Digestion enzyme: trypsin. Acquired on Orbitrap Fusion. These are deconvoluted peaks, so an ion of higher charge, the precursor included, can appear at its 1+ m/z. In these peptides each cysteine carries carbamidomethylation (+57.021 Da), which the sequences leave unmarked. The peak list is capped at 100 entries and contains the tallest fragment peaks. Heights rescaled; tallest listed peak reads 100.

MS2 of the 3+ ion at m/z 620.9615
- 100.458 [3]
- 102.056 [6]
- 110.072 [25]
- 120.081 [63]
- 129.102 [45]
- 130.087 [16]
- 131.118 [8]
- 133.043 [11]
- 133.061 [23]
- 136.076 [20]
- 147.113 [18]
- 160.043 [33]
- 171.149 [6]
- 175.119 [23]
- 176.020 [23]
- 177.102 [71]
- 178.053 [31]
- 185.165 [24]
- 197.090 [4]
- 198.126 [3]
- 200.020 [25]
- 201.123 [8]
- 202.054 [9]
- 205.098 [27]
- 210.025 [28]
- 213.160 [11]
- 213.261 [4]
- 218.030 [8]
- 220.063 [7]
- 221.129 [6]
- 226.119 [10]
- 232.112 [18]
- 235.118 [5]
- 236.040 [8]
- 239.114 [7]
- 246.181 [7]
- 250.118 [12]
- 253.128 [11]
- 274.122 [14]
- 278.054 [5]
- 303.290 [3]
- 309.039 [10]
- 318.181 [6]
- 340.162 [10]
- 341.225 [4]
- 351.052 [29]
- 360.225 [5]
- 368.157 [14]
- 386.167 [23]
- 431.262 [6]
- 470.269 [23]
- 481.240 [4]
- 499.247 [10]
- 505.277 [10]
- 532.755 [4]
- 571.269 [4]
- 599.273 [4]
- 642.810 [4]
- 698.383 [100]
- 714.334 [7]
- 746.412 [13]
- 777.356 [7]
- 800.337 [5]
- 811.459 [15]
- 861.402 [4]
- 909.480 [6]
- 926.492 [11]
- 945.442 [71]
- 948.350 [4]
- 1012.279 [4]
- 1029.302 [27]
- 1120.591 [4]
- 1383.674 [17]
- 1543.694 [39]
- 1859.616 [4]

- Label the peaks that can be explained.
  a2 (177.10), y9 (945.44), imm. F (120.08), y1-18 (129.10), y14 (1543.69), b2 (205.10), imm. H (110.07), y1 (147.11), y13 (1383.67), y1-17 (130.09), imm. C(cam) (133.04), int. PAG (226.12), int. TTH (340.16), y2 (246.18), y7 (777.36), b3 (318.18), imm. E (102.06), y4 (431.26), y3 (360.23), y12^2 (642.81), b11^2 (571.27), y10-18^2 (532.76)

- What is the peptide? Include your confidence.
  {"GFICVTTHPAGCEANVK": "secure, 99%"}

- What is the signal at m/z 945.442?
  You are looking at y9 at m/z 945.442, which corresponds to the last 9 residues (PAGCEANVK), charge 1+.

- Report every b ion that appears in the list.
  b2, b3 and b11.